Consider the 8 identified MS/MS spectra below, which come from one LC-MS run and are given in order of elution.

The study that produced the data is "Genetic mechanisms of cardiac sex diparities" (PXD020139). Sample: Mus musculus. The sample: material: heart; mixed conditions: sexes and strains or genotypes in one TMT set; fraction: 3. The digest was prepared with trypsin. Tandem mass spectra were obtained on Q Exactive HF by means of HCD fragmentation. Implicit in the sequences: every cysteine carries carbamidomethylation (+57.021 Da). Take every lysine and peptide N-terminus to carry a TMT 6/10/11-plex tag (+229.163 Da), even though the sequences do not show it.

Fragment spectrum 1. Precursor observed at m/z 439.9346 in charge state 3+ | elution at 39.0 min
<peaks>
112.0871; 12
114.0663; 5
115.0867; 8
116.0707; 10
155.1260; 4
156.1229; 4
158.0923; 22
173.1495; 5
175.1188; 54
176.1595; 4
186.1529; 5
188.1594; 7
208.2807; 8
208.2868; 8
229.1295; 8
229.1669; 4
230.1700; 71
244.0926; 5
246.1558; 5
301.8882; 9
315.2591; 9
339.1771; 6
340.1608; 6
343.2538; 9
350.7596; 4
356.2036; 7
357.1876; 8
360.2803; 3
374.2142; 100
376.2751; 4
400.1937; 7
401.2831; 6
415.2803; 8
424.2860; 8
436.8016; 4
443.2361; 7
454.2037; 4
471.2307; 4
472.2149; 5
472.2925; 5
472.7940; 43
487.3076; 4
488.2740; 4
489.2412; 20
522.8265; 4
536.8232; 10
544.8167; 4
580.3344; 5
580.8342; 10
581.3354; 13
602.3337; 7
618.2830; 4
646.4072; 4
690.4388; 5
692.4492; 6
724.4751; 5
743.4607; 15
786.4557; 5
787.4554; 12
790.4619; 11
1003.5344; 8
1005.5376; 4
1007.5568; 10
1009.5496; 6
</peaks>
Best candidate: LKEENAR
Assignment confidence: 95%
Mods: only the fixed ones | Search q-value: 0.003 | Taxon: Mus musculus
Ions assigned: {"y1 +R": 175.1188, "y2 +A": 246.1558, "y4 +EN": 489.2412, "y5 +E": 618.2830, "y6 2+ +K": 488.2740, "b1 +L": 343.2538, "b2 2+ +K": 350.7596, "b3 2+ +E": 415.2803, "b5 2+ +EN": 536.8232, "y1-NH3": 158.0923, "y2-NH3": 229.1295, "y4-H2O": 471.2307, "y4-NH3": 472.2149, "a1": 315.2591, "imm R-NH3": 112.0871, "whole tag": 230.1700}

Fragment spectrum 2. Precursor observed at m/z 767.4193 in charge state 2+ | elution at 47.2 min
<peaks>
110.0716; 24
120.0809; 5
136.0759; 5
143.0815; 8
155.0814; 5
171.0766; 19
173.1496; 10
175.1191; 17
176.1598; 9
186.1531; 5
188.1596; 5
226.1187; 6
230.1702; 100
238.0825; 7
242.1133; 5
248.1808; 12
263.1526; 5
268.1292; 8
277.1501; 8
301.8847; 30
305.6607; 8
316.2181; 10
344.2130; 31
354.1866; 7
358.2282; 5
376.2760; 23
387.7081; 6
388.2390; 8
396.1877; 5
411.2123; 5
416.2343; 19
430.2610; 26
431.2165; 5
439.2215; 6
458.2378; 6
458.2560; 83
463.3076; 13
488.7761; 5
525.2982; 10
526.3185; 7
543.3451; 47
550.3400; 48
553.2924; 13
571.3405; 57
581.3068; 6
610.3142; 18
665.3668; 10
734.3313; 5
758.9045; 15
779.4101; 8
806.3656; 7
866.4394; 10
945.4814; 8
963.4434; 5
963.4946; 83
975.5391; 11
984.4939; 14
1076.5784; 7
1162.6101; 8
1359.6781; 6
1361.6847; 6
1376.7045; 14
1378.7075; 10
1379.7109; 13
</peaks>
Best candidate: NNLPSNDSSK
Assignment confidence: 99%
Mods: only the fixed ones | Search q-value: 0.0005 | Taxon: Mus musculus
Ions assigned: {"y1 +K": 376.2760, "y2 +S": 463.3076, "y3 +S": 550.3400, "y4 +D": 665.3668, "y5 +N": 779.4101, "y6 +S": 866.4394, "y7 +P": 963.4946, "y8 +L": 1076.5784, "b1 +N": 344.2130, "b2 +N": 458.2560, "b3 +L": 571.3405, "b7": 984.4939, "y7-H2O": 945.4814, "a1": 316.2181, "a2": 430.2610, "a3": 543.3451, "precursor-NH3 2+": 758.9045, "whole tag": 230.1702}

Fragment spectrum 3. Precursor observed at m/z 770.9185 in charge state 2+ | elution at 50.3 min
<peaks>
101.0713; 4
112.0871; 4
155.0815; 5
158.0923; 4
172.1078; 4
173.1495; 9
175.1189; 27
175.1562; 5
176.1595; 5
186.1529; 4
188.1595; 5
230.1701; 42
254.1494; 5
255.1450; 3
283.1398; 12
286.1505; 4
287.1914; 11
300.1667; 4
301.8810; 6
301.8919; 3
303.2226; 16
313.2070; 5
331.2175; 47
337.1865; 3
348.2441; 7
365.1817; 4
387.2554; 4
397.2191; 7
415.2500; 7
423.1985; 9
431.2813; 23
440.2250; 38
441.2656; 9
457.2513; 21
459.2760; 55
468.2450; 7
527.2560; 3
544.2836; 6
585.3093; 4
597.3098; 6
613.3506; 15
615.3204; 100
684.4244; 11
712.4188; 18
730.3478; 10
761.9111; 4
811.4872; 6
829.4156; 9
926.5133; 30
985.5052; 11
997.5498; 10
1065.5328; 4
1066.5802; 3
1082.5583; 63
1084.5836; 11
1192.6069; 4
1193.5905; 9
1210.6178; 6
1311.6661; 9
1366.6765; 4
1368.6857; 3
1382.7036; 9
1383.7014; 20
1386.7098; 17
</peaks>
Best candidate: TQPGVVDASPGQR
Assignment confidence: 99%
Mods: only the fixed ones | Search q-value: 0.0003 | Taxon: Mus musculus
Ions assigned: {"y1 +R": 175.1189, "y4 +PGQ": 457.2513, "y5 +S": 544.2836, "y6 +A": 615.3204, "y7 +D": 730.3478, "y8 +V": 829.4156, "y10 +GV": 985.5052, "y11 +P": 1082.5583, "y12 +Q": 1210.6178, "b1 +T": 331.2175, "b2 +Q": 459.2760, "b4 +PG": 613.3506, "b5 +V": 712.4188, "b6 +V": 811.4872, "b7 +D": 926.5133, "b8 +A": 997.5498, "b9 +S": 1084.5836, "y1-NH3": 158.0923, "y2-NH3": 286.1505, "y4-NH3": 440.2250, "y5-NH3": 527.2560, "y6-H2O": 597.3098, "y11-NH3": 1065.5328, "y12-H2O": 1192.6069, "y12-NH3": 1193.5905, "b2-H2O": 441.2656, "b9-H2O": 1066.5802, "a1": 303.2226, "a2": 431.2813, "a5": 684.4244, "precursor-H2O 2+": 761.9111, "int PG": 155.0815, "int PGV": 254.1494, "int QPG": 283.1398, "int PGVVD": 468.2450, "imm Q": 101.0713, "imm R-NH3": 112.0871, "whole tag": 230.1701}

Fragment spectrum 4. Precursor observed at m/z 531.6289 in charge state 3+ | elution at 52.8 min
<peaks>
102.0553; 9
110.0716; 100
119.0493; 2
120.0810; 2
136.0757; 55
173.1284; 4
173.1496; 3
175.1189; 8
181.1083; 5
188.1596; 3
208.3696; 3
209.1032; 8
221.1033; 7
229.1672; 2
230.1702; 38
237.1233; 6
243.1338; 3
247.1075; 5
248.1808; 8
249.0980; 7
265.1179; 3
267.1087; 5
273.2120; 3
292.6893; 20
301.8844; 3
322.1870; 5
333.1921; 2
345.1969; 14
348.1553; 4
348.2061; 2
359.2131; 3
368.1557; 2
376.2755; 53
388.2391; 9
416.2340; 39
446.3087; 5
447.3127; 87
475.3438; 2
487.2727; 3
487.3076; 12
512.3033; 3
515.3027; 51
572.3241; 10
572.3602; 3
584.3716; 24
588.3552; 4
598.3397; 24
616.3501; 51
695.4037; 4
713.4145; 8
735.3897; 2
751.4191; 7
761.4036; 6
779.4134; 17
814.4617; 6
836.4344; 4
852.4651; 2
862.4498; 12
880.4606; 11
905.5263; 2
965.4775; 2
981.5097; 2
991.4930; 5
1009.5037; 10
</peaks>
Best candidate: DAVTYTEHAK
Assignment confidence: 99%
Mods: only the fixed ones | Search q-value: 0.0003
Ions assigned: {"y1 +K": 376.2755, "y2 +A": 447.3127, "y3 +H": 584.3716, "y3 2+": 292.6893, "y4 +E": 713.4145, "y5 +T": 814.4617, "b1 +D": 345.1969, "b2 +A": 416.2340, "b3 +V": 515.3027, "b4 +T": 616.3501, "b5 +Y": 779.4134, "b6 +T": 880.4606, "b7 +E": 1009.5037, "y4-H2O": 695.4037, "y4-H2O 2+": 348.2061, "b4-H2O": 598.3397, "b5-H2O": 761.4036, "b6-H2O": 862.4498, "b7-H2O": 991.4930, "a2": 388.2391, "a3": 487.3076, "a4": 588.3552, "a5": 751.4191, "a6": 852.4651, "a7": 981.5097, "int HA-CO": 181.1083, "int HA": 209.1032, "int TY-CO": 237.1233, "int TY-H2O": 247.1075, "int EH-H2O": 249.0980, "int TY": 265.1179, "int EH": 267.1087, "int TEH": 368.1557, "imm E": 102.0553, "imm H": 110.0716, "imm Y": 136.0757, "whole tag": 230.1702}

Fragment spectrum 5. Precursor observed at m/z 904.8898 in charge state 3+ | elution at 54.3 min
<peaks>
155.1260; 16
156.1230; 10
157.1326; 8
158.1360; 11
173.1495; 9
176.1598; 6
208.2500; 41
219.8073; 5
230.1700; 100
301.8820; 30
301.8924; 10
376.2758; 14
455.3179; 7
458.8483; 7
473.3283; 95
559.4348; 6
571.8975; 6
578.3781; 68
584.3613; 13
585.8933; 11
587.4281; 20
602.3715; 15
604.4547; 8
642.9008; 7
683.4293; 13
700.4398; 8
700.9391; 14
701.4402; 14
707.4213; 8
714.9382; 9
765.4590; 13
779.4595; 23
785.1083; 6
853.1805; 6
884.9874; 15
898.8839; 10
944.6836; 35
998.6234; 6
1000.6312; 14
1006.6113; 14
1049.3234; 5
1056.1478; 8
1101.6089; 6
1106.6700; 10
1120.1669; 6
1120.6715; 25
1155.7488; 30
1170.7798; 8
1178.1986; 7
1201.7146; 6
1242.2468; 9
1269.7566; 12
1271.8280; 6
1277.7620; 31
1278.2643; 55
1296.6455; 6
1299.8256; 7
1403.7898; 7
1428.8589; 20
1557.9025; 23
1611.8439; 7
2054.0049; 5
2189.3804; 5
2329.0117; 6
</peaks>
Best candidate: KKPEEEEPKVEPK
Assignment confidence: 99%
Mods: only the fixed ones | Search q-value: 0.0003 | Taxon: Mus musculus
Ions assigned: {"y1 +K": 376.2758, "y2 +P": 473.3283, "y3 +E": 602.3715, "y4 +V": 701.4402, "y6 +PK": 1155.7488, "y6 2+": 578.3781, "y7 2+ +E": 642.9008, "y8 2+ +E": 707.4213, "y11 2+ +PEE": 884.9874, "b1 +K": 587.4281, "b2 +K": 944.6836, "b4 +PE": 1170.7798, "b4 2+": 585.8933, "b5 +E": 1299.8256, "b6 +E": 1428.8589, "b6 2+": 714.9382, "b7 +E": 1557.9025, "b7 2+": 779.4595, "b9 2+ +PK": 1006.6113, "b10 2+ +V": 1056.1478, "b11 2+ +E": 1120.6715, "y2-H2O": 455.3179, "y3-H2O": 584.3613, "y4-H2O": 683.4293, "a1": 559.4348, "a5": 1271.8280, "precursor-H2O 3+": 898.8839, "whole tag": 230.1700}

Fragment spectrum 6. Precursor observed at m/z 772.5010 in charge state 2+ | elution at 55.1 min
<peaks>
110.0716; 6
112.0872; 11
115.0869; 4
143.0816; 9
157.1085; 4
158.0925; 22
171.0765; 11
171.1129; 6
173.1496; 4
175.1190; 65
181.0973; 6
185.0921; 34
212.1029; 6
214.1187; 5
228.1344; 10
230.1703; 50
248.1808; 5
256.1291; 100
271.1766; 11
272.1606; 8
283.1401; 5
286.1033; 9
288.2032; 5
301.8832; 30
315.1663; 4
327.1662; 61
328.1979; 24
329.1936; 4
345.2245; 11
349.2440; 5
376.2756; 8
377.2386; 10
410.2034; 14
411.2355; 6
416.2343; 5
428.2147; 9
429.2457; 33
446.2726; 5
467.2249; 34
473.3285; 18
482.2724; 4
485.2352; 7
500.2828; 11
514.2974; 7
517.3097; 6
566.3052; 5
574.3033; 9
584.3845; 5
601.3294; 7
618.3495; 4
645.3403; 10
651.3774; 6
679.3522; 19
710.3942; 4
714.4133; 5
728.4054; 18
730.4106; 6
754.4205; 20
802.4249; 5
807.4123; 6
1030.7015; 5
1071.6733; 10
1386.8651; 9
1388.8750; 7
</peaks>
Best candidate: FHSLKPK
Assignment confidence: 90%
Mods: only the fixed ones | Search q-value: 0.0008
Ions assigned: {"y1 +K": 376.2756, "y2 +P": 473.3285, "y5 +SLK": 1030.7015, "y6 2+ +H": 584.3845, "b1 +F": 377.2386, "b2 +H": 514.2974, "b3 +S": 601.3294, "b4 +L": 714.4133, "b5 +K": 1071.6733, "a1": 349.2440, "imm H": 110.0716, "whole tag": 230.1703}

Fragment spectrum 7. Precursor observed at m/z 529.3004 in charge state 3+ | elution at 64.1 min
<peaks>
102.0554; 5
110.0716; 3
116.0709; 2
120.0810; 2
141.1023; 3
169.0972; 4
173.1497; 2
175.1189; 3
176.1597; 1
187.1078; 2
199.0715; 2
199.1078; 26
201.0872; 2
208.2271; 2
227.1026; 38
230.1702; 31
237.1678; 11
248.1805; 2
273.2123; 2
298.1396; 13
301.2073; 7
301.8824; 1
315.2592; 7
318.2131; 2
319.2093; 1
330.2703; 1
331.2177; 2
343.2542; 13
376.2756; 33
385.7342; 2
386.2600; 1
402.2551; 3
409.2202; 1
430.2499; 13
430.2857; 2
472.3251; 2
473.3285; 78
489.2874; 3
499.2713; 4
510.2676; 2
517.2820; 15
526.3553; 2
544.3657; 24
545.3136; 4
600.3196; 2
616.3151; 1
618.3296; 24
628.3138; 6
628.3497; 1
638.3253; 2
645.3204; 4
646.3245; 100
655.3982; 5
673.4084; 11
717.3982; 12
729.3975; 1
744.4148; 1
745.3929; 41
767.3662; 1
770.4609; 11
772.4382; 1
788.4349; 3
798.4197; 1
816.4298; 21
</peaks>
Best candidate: AESEVAPEAPK
Assignment confidence: 99%
Mods: only the fixed ones | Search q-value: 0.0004 | Taxon: Mus musculus
Ions assigned: {"y1 +K": 376.2756, "y2 +P": 473.3285, "y2 2+": 237.1678, "y3 +A": 544.3657, "y4 +E": 673.4084, "y5 +P": 770.4609, "y5 2+": 385.7342, "b1 +A": 301.2073, "b2 +E": 430.2499, "b3 +S": 517.2820, "b4 +E": 646.3245, "b5 +V": 745.3929, "b6 +A": 816.4298, "y3-H2O": 526.3553, "y4-H2O": 655.3982, "b3-H2O": 499.2713, "b4-H2O": 628.3138, "b6-H2O": 798.4197, "a1": 273.2123, "a2": 402.2551, "a3": 489.2874, "a4": 618.3296, "a5": 717.3982, "a6": 788.4349, "int AP-CO": 141.1023, "int AP": 169.0972, "int PE-CO": 199.1078, "int EA": 201.0872, "int PE": 227.1026, "int APE": 298.1396, "imm E": 102.0554, "whole tag": 230.1702}
Probably mixed in: TVDTTAEQTSFR, charge 3, m/z 528.94; its peaks: y1 175.1189, y3 409.2202, b2 430.2857, y4 510.2676, b3 545.3136, y5 638.3253, y6 767.3662

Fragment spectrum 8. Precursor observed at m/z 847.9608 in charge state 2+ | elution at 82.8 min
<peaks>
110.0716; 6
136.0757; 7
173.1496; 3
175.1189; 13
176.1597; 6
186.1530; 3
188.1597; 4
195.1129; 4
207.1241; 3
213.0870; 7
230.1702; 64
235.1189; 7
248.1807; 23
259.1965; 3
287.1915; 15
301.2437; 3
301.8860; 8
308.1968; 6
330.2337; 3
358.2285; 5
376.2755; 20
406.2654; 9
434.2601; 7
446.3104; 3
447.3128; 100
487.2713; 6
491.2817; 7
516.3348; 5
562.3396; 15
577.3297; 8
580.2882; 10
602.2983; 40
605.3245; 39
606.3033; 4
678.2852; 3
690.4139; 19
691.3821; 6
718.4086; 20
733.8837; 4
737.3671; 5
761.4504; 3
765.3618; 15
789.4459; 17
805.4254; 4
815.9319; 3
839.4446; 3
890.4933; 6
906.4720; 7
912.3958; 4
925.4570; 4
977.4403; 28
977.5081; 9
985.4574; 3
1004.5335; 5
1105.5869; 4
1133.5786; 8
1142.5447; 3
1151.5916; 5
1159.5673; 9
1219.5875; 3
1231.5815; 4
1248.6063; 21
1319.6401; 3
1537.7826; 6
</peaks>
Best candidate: GFGNIATNEDAK
Assignment confidence: 99%
Mods: only the fixed ones | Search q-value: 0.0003 | Taxon: Mus musculus
Ions assigned: {"y1 +K": 376.2755, "y2 +A": 447.3128, "y3 +D": 562.3396, "y4 +E": 691.3821, "y5 +N": 805.4254, "y6 +T": 906.4720, "y7 +A": 977.5081, "b1 +G": 287.1915, "b2 +F": 434.2601, "b3 +G": 491.2817, "b4 +N": 605.3245, "b5 +I": 718.4086, "b6 +A": 789.4459, "b7 +T": 890.4933, "b8 +N": 1004.5335, "b9 +E": 1133.5786, "b10 +D": 1248.6063, "b11 +A": 1319.6401, "b10-NH3": 1231.5815, "a1": 259.1965, "a2": 406.2654, "a4": 577.3297, "a5": 690.4139, "a6": 761.4504, "a9": 1105.5869, "precursor-NH3 2+": 839.4446, "whole tag": 230.1702}